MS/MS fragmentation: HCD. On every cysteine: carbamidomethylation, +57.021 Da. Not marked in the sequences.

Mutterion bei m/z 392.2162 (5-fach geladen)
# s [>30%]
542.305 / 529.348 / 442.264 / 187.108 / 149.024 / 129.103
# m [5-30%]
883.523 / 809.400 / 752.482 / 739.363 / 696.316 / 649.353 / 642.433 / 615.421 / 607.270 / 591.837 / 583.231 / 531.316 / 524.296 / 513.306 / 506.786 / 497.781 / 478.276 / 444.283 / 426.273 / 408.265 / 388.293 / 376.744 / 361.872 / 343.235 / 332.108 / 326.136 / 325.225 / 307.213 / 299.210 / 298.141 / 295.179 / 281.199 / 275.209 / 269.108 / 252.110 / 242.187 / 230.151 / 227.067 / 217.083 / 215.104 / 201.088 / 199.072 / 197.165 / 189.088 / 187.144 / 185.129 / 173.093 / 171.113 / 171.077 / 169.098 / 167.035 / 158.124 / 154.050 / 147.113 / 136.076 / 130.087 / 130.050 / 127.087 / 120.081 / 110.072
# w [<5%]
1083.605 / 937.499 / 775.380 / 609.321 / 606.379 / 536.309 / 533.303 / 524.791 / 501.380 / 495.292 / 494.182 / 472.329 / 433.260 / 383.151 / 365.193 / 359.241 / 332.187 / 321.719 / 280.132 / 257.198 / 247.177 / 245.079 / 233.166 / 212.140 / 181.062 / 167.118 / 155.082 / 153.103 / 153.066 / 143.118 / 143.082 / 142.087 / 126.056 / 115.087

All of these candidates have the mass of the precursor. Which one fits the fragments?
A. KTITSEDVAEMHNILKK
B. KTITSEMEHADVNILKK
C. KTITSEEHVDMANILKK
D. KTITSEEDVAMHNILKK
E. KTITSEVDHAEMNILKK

The answer is A. In terms of matched b and y ions, the counts are 21 for A, 10 for B, 10 for C, 15 for D and 13 for E.

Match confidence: almost certain
Ion assignments:
  110.072 H immonium
  129.103 y1-18
  130.087 y1-17
  147.113 y1
  212.140 b2-18
  230.151 b2
  257.198 y2-18
  275.209 y2
  295.179 y7^3
  325.225 b3-18
  332.108 int SED
  343.235 b3
  361.872 y9^3
  365.193 int HNI
  376.744 y6^2
  383.151 int MHN
  388.293 y3
  426.273 b4-18
  442.264 y7^2
  444.283 b4
  478.276 int HNIL
  497.781 y8-18^2
  501.380 y4
  506.786 y8^2
  513.306 b5-18
  531.316 b5
  533.303 y9-18^2
  542.305 y9^2
  591.837 y10^2
  615.421 y5
  649.353 y11^2
  752.482 y6
  775.380 b7
  883.523 y7
  1083.605 y9